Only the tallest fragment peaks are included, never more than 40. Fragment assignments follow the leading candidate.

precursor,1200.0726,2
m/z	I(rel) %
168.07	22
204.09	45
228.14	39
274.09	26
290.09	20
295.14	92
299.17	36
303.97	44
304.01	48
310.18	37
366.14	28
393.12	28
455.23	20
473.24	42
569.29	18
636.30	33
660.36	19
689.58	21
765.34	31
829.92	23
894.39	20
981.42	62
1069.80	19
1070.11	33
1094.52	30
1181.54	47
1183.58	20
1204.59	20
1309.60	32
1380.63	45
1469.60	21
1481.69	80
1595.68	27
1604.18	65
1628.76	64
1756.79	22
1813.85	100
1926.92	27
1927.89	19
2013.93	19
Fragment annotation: y2 +YK (310.18), y4 +YY (636.30), y5 +E (765.34), y6 +E (894.39), y7 +S (981.42), y8 +L (1094.52), y9 +S (1181.54), y10 +Q (1309.60), y11 +A (1380.63), y12 +T (1481.69), y13 +F (1628.76), y14 +Q (1756.79), y15 +G (1813.85), y17 +SL (2013.93), b2 +LN (228.14), b3 +A (299.17), b5 +SS (473.24), b18 (1926.92), b5-H2O (455.23), b6-NH3 (569.29)
Best match: LNASSLGQFTAQSLSEEYYYK, almost certain
Error: -0.9 ppm; Intensity explained: 56%; Bond coverage: 18 of 20; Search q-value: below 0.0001; Source protein: E3 ubiquitin-protein ligase RNF213 (LOC509283, A0A3Q1LV49); Species: Bos taurus; Observed mass: 2398.131 Da; Residues whose order the peaks leave open: L1-N2, Y20-K21

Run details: Source species: Bos taurus. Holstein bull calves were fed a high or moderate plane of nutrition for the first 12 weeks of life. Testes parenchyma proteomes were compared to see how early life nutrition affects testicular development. Recorded for this sample: material: testes parenchyma. Proteins were proteolysed with trypsin. Precursors were fragmented using HCD; instrument: Q Exactive.